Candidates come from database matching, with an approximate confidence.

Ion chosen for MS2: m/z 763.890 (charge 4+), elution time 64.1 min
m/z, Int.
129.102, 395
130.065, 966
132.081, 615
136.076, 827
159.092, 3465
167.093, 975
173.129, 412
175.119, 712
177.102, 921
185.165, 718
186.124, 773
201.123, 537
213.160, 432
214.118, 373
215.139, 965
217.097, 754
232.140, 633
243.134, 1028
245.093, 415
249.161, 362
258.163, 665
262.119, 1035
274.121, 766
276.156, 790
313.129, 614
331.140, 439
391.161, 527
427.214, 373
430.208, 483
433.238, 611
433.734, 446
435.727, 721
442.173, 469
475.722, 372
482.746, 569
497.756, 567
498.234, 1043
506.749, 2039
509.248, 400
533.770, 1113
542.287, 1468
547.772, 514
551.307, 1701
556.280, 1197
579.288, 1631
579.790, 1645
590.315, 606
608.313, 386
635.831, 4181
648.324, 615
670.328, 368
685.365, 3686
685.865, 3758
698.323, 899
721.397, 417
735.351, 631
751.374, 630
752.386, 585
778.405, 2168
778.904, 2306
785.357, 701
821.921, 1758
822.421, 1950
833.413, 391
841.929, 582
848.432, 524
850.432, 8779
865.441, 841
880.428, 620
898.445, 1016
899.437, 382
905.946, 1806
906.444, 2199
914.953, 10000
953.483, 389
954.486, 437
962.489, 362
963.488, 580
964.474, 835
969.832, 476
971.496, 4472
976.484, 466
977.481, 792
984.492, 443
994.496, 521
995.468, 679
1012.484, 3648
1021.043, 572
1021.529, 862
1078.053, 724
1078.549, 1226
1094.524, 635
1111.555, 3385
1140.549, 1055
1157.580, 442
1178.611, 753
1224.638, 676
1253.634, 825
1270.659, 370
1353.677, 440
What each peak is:
* 175.119 = y1 +R
* 232.140 = y2 +G
* 551.307 = y4 +YR
* 276.156 = y4++
* 752.386 = y6 +SN
* 433.238 = y7++ +L
* 497.756 = y8++ +E
* 1157.580 = y9 +Y
* 579.288 = y9++
* 1270.659 = y10 +L
* 635.831 = y10++
* 685.365 = y11++ +V
* 778.405 = y12++ +W
* 821.921 = y13++ +S
* 850.432 = y14++ +G
* 914.953 = y15++ +E
* 971.496 = y16++ +L
* 1078.053 = y18++ +NV
* 262.119 = b2 +FN
* 391.161 = b3 +E
* 698.323 = b5 +IH(+57.02)
* 785.357 = b6 +S
* 898.445 = b7 +L
* 1012.484 = b8 +N
* 506.749 = b8++
* 1111.555 = b9 +V
* 556.280 = b9++
* 1224.638 = b10 +L
* 1353.677 = b11 +E
* 648.324 = y5-NH3
* 735.351 = y6-NH3
* 848.432 = y7-NH3
* 977.481 = y8-NH3
* 1140.549 = y9-NH3
* 1253.634 = y10-NH3
* 905.946 = y15-H2O++
* 906.444 = y15-NH3++
* 962.489 = y16-H2O++
* 245.093 = b2-NH3
* 880.428 = b7-H2O
* 995.468 = b8-NH3
* 498.234 = b8-NH3++
* 547.772 = b9-NH3++
* 833.413 = b14-H2O++
* 670.328 = a5
* 984.492 = a8
* 173.129 = int SL-CO
* 185.165 = int VL-CO
* 186.124 = int NV-CO
* 201.123 = int SL
* 213.160 = int VL
* 214.118 = int NV
* 215.139 = int EI-CO
* 243.134 = int EI
* 274.121 = int SW
* 313.129 = int GSW-H2O
* 331.140 = int GSW
* 430.208 = int GSWV
* 509.248 = int H(+57.02)SLN
* 136.076 = imm. Y
* 159.092 = imm. W
* 579.790 = y9++ isotope
* 685.865 = y11++ isotope
* 778.904 = y12++ isotope
* 822.421 = y13++ isotope
* 1078.549 = y18++ isotope
Best hit: FNEIH(+57.02)SLNVLEGSWVLYELSNYRGR (70%)

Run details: Species of origin: Homo sapiens. Sample conditions: material: lens fiber cells; extract: urea-insoluble fraction; lens region: outer nucleus. enzyme=trypsin. Instrument and fragmentation method: Q Exactive, HCD.